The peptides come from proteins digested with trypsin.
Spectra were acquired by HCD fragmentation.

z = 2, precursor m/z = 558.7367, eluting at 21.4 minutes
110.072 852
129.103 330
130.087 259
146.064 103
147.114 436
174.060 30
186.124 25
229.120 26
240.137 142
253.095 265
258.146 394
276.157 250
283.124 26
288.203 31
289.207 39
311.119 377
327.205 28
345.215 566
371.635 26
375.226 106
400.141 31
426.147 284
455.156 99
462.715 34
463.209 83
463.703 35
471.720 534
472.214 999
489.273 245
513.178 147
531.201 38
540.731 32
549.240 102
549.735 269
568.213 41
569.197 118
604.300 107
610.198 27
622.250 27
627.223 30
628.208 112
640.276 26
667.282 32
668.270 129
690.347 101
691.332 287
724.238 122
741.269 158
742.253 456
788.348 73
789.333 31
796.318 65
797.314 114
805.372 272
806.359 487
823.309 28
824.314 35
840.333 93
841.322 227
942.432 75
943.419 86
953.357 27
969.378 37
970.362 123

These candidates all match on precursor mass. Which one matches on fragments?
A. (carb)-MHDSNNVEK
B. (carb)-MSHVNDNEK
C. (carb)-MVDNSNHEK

(carb)-MHDSNNVEK, option A.

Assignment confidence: probable, 90%
Matched peaks:
Imm-H: 110.072
y1-H2O+: 129.103
y1-NH3+: 130.087
y1+: 147.114
VE internal: 229.120
HD internal: 253.095
y2-H2O+: 258.146
y2+: 276.157
b6++: 371.635
y3+: 375.226
y8-H2O++: 462.715
y8-NH3++: 463.209
y8++: 471.720
y4+: 489.273
precursor-H2O++: 549.735
y6+: 690.347
b6+: 742.253
y7-NH3+: 788.348
y7+: 805.372
b7-H2O+: 823.309
b7-NH3+: 824.314
b7+: 841.322
y8+: 942.432
b8-NH3+: 953.357
b8+: 970.362